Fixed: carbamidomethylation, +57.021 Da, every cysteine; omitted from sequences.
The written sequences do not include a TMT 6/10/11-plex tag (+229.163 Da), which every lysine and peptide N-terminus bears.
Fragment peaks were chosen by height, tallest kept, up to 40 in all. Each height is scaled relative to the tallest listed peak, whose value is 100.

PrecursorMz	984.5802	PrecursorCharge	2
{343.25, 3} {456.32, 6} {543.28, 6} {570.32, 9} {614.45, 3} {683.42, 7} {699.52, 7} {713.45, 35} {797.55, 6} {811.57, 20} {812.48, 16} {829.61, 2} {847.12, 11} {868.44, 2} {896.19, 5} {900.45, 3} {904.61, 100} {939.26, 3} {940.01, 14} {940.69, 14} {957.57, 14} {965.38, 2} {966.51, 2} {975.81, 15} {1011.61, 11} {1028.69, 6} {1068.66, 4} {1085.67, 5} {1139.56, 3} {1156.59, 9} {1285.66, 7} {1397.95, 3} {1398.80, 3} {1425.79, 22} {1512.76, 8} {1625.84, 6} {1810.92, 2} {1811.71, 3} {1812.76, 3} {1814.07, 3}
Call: LLNLEQAGKPVADAA (99%)
Modifications: only the fixed ones | Precursor mass error: +0.1 ppm | Matched intensity: 88% | From protein: Outer membrane protein assembly factor BamC (bamC, P0A903) | Location: 178-192 | Observed mass: 1967.146 Da | Peptide ends: one end was not made by the enzyme
Peak assignments: 343.25 -> b1, 456.32 -> b2, 543.28 -> y6, 570.32 -> b3, 683.42 -> b4, 713.45 -> b9++, 811.57 -> b11++, 812.48 -> b5, 847.12 -> b12++, 900.45 -> y7, 904.61 -> b13++, 940.01 -> b14++, 940.69 -> b6, 957.57 -> y8, 975.81 -> parent-H2O++, 1011.61 -> b7, 1028.69 -> y9, 1068.66 -> b8, 1139.56 -> y10-NH3, 1156.59 -> y10, 1285.66 -> y11, 1397.95 -> a9, 1398.80 -> y12, 1425.79 -> b9, 1512.76 -> y13, 1625.84 -> y14

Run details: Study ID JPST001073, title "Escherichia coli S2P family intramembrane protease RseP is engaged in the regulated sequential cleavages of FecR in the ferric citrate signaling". Derived from Escherichia coli. Cleavage enzyme: trypsin. The fragment scans are low resolution (about ±0.5 m/z).